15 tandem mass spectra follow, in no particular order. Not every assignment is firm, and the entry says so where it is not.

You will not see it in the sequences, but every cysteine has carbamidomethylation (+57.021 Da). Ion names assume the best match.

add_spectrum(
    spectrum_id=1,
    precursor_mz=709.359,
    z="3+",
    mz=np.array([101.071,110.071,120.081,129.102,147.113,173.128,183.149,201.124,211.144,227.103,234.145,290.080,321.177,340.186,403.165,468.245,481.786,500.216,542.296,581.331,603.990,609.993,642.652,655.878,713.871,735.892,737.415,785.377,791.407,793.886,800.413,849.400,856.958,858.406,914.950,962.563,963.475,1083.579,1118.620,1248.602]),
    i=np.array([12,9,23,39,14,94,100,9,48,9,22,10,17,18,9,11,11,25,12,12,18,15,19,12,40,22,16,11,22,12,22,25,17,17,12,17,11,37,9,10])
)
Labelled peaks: 147.113: y1 +K, 234.145: y2 +S, 321.177: y3 +S, 468.245: y4 +F, 581.331: y5 +L, 737.415: y7 +GV, 962.563: y9 +PK, 481.786: y9++, 713.871: y13++, 793.886: y14++ +C, 858.406: y15++ +E, 914.950: y16++ +L, 963.475: y17++ +P, 642.652: y17+++, 201.124: b2 +SI, 129.102: y1-H2O, 1118.620: y11-H3PO4, 785.377: y14-NH3++, 849.400: y15-H2O++, 173.128: a2, 183.149: int(IP-CO), 211.144: int(IP), 290.080: int(EC), 340.186: int(PLE), 403.165: int(LEC), 500.216: int(PLEC), 120.081: imm. F
Possible sequences: {"SIPLECPLSS[+79.9663]PKGVLFSSK": 0.80, "SIPLECPLS[+79.9663]SPKGVLFSSK": 0.15}
Localization is not certain.

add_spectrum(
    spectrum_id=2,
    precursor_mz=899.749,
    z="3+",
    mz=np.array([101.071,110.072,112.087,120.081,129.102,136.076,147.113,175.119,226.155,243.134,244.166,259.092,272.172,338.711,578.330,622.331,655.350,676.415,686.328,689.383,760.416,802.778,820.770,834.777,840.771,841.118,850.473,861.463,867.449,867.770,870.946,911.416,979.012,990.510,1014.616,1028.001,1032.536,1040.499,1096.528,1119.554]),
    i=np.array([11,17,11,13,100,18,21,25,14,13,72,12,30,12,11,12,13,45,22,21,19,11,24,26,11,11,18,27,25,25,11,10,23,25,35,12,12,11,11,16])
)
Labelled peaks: no assignments
Possible sequences: not identified

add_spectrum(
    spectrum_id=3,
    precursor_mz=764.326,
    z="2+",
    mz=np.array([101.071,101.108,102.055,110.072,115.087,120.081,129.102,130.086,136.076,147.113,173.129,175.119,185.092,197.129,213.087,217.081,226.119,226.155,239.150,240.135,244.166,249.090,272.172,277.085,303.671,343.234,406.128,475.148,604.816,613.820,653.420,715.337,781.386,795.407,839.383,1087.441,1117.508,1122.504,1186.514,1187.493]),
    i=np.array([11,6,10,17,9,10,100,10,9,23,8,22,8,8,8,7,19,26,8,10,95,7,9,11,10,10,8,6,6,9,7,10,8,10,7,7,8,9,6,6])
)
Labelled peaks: 147.113: y1 +K, 244.166: y2 +P, 343.234: y3 +V, 277.085: b2 +M[+15.9949]E, 406.128: b3 +E, 129.102: y1-H2O, 130.086: y1-NH3, 226.155: y2-H2O, 213.087: b2-CH4SO, 475.148: b4-H2O, 1087.441: b9-H3PO4, 1186.514: b10-H3PO4, 249.090: a2, 715.337: parent-H3PO4++, 101.108: imm. K, 102.055: imm. E, 120.081: imm. F, 136.076: imm. Y
Possible sequences: {"M[+15.9949]EESFSS[+79.9663]KYVPK": 0.35, "M[+15.9949]EESFS[+79.9663]SKYVPK": 0.30, "M[+15.9949]EES[+79.9663]FSSKYVPK": 0.25}
Localization is not certain.

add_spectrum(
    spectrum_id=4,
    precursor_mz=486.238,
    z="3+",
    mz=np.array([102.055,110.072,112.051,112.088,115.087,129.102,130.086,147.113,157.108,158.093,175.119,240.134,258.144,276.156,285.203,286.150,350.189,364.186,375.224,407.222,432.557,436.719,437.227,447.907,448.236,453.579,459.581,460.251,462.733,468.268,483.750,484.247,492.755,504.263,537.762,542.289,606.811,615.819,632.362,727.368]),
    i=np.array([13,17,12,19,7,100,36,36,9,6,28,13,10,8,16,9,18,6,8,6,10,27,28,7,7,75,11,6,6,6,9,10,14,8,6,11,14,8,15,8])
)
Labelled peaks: 147.113: y1 +K, 276.156: y2 +E, 375.224: y3 +V, 504.263: y4 +E, 632.362: y5 +K, 285.203: b2 +RK, 129.102: y1-H2O, 130.086: y1-NH3, 258.144: y2-H2O, 437.227: y7-H2O++, 537.762: y9-H3PO4++, 468.268: b4-H3PO4, 727.368: b6-H3PO4, 364.186: b6-H3PO4++, 492.755: b8-H3PO4++, 542.289: b9-H3PO4++, 606.811: b10-H3PO4++, 453.579: parent-H3PO4+++, 102.055: imm. E, 112.088: imm. R-NH3
Possible sequences: {"RKS[+79.9663]NCVKEVEK": 0.99}
Molecular formula: C56H102N19O22PS | Bond coverage: 6 of 10 | Order not fixed by the main ion series: R1-K2, S3-V6

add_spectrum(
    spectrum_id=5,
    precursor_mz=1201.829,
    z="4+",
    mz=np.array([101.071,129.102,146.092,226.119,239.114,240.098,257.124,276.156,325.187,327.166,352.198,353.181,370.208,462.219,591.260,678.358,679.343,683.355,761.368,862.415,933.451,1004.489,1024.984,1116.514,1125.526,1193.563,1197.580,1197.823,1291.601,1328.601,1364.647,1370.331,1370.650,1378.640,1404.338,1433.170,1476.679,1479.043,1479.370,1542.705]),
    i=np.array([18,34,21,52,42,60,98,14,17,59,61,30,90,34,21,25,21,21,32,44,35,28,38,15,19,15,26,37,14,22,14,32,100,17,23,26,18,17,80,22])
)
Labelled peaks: no assignments
Possible sequences: unidentified

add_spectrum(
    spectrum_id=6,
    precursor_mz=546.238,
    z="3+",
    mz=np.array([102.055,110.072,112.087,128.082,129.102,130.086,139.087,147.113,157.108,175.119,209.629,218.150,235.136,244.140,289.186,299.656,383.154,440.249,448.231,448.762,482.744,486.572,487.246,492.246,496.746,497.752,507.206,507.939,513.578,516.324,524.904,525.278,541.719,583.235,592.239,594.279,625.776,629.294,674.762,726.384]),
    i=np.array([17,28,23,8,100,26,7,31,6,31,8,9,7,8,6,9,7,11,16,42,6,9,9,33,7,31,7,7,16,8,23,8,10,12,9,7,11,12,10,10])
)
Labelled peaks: 147.113: y1 +K, 218.150: y2 +A, 289.186: y3 +A, 244.140: b2 +RS, 507.206: b8++, 674.762: b11++ +STM[+15.9949], 129.102: y1-H2O, 130.086: y1-NH3, 235.136: b4-H3PO4++, 299.656: b5-H3PO4++, 383.154: b6-H2O++, 541.719: b9-H2O++, 592.239: b10-H2O++, 625.776: b11-H3PO4++, 513.578: parent-H3PO4+++, 524.904: parent-CH4SO+++, 102.055: imm. E, 112.087: imm. R-NH3
Possible sequences: {"RSRS[+79.9663]ESETSTM[+15.9949]AAK": 0.60, "RS[+79.9663]RSESETSTM[+15.9949]AAK": 0.20, "RSRSESET[+79.9663]STM[+15.9949]AAK": 0.10, "RSRSES[+79.9663]ETSTM[+15.9949]AAK": 0.05}
Localization is not certain.

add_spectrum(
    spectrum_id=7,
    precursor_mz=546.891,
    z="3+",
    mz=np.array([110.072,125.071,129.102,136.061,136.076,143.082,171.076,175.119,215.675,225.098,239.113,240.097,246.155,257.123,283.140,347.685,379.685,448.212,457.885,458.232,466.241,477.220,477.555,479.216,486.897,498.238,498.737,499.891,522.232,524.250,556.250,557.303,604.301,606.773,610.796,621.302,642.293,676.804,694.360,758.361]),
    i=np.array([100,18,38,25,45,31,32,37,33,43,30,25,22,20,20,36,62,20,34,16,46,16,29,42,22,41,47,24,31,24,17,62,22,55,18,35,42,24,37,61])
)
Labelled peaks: 175.119: y1 +R, 246.155: y2 +A, 522.232: y4 +EM[+15.9949], 621.302: y5 +V, 758.361: y6 +H, 379.685: y6++, 448.212: y7++ +H, 498.737: y8++ +T, 556.250: y9++ +D, 606.773: y10++ +T, 642.293: y11++ +A, 458.232: y4-CH4SO, 557.303: y5-CH4SO, 694.360: y6-CH4SO, 347.685: y6-CH4SO++, 524.250: y9-CH4SO++, 676.804: y12-H2O++, 171.076: b2-H3PO4, 239.113: int(TH), 110.072: imm. H
Possible sequences: {"S[+79.9663]TSATDTHHVEM[+15.9949]AR": 0.45, "STS[+79.9663]ATDTHHVEM[+15.9949]AR": 0.35, "ST[+79.9663]SATDTHHVEM[+15.9949]AR": 0.20}
Localization is not certain.

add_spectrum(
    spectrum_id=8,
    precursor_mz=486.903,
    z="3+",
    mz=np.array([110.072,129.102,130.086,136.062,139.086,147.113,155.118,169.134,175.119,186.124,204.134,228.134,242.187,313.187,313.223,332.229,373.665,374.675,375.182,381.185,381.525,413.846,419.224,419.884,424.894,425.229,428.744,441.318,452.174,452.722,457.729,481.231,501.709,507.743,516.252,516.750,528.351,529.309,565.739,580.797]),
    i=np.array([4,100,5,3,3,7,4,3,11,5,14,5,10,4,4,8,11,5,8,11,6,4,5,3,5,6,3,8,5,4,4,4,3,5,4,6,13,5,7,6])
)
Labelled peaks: no assignments
Possible sequences: unknown

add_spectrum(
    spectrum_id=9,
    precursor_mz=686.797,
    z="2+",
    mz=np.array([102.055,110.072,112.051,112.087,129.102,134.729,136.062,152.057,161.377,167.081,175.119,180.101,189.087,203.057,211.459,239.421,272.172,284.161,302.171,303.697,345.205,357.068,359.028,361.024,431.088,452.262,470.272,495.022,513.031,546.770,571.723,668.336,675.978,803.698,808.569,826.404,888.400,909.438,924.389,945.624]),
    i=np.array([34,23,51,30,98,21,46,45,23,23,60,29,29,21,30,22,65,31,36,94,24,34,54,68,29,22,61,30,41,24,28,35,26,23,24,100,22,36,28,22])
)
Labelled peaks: 175.119: y1 +R, 272.172: y2 +P, 470.272: y4 +PT, 924.389: y8, 189.087: b2 +TS, 302.171: b3 +L, 452.262: y4-H2O, 668.336: y6-H3PO4, 826.404: y8-H3PO4, 284.161: b3-H2O, 102.055: imm. E, 112.087: imm. R-NH3
Possible sequences: {"TSLM[+15.9949]SAES[+79.9663]PTPR": 0.90, "TSLM[+15.9949]SAESPT[+79.9663]PR": 0.05}
Localization is not certain.
Molecular formula: C52H90N15O24PS | Bond coverage: 6 of 11 | Order not fixed by the main ion series: T1-S2, S5-S8, P9-T10

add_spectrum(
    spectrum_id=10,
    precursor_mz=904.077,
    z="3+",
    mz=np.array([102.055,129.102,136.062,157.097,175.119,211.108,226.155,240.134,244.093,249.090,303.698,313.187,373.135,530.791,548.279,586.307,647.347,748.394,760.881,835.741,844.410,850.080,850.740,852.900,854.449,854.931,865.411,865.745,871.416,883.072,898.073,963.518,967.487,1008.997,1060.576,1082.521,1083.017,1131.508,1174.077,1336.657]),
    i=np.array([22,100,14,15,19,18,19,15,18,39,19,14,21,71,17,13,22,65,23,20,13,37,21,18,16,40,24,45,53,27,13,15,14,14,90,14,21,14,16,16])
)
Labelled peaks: no assignments
Possible sequences: not identified

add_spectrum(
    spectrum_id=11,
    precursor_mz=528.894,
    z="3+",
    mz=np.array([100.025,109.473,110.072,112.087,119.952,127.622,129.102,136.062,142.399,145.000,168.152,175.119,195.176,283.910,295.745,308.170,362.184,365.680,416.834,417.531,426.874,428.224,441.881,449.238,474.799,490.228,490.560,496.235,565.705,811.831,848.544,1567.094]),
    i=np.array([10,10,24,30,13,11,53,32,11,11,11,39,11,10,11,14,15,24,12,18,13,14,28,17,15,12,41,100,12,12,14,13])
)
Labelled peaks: no assignments
Possible sequences: unidentified

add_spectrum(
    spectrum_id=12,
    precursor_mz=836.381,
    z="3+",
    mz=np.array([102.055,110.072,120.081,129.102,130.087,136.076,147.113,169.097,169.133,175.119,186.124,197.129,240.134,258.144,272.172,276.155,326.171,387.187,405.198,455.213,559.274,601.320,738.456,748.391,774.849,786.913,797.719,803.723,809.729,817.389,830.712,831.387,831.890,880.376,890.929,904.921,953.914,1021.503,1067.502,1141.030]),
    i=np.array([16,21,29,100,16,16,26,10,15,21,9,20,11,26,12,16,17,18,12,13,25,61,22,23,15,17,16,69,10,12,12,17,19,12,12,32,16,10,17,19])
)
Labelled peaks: 147.113: y1 +K, 276.155: y2 +E, 405.198: y3 +E, 601.320: y5 +PV, 748.391: y6 +F, 1021.503: y8 +CL, 186.124: b2 +KG, 559.274: b10++, 880.376: b15++, 953.914: b16++ +F, 129.102: y1-H2O, 130.087: y1-NH3, 258.144: y2-H2O, 387.187: y3-H2O, 1141.030: y20-H3PO4++, 169.097: b2-NH3, 774.849: b14-H3PO4++, 831.387: b15-H3PO4++, 904.921: b16-H3PO4++, 1067.502: b19-H3PO4++, 803.723: parent-H3PO4+++, 830.712: parent-NH3+++, 169.133: int(PV-CO), 197.129: int(PV), 326.171: int(PVE), 455.213: int(PVEE), 102.055: imm. E, 120.081: imm. F, 831.890: b15-H3PO4++ isotope
Possible sequences: {"KGSCNLSRVDS[+79.9663]TTCLFPVEEK": 0.35, "KGSCNLSRVDST[+79.9663]TCLFPVEEK": 0.25, "KGSCNLSRVDSTT[+79.9663]CLFPVEEK": 0.25, "KGS[+79.9663]CNLSRVDSTTCLFPVEEK": 0.05}
Localization is not certain.

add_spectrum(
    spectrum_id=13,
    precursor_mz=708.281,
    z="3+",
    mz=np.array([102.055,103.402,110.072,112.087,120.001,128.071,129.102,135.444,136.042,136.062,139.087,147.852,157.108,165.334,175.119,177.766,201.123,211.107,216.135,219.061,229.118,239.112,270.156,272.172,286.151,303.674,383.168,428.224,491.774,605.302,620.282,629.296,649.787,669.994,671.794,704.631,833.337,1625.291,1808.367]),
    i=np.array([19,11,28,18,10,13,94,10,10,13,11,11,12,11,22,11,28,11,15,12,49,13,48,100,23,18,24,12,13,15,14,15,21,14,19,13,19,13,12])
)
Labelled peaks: no assignments
Possible sequences: not identified

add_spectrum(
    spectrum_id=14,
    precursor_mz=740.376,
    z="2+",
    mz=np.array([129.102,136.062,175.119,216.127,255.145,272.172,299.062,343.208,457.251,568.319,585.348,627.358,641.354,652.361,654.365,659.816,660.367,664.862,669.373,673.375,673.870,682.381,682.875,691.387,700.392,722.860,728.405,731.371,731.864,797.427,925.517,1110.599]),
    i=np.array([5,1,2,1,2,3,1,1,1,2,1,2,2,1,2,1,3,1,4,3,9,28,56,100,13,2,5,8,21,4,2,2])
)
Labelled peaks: no assignments
Possible sequences: no peptide assigned

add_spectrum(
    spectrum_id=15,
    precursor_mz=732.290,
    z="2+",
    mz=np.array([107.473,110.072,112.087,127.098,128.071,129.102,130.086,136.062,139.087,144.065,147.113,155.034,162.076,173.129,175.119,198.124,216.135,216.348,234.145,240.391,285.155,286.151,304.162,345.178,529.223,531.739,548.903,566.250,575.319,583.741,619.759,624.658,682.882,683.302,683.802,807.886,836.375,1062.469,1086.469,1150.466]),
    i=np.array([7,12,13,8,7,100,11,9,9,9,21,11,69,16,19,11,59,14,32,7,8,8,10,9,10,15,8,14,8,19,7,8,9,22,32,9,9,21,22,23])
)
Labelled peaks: 147.113: y1 +K, 234.145: y2 +S, 575.319: y5 +NVQ, 216.135: b2 +SK, 129.102: y1-H2O, 130.086: y1-NH3, 345.178: y3-NH3, 1150.466: y10-H3PO4, 198.124: b2-H2O, 285.155: b3-H3PO4, 529.223: b5-H3PO4, 683.302: parent-H3PO4++, 683.802: parent-H3PO4++ isotope
Possible sequences: {"SKS[+79.9663]EDM[+15.9949]DNVQSK": 0.90, "S[+79.9663]KSEDM[+15.9949]DNVQSK": 0.05}
Localization is not certain.
Molecular formula: C53H91N16O28PS | Bond coverage: 4 of 11 | Order not fixed by the main ion series: S1-K2, S3-D7, N8-Q10

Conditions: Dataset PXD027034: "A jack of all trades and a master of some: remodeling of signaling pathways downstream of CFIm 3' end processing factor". In terms of species, the sample is from Homo sapiens. MS/MS acquired on Q Exactive HF.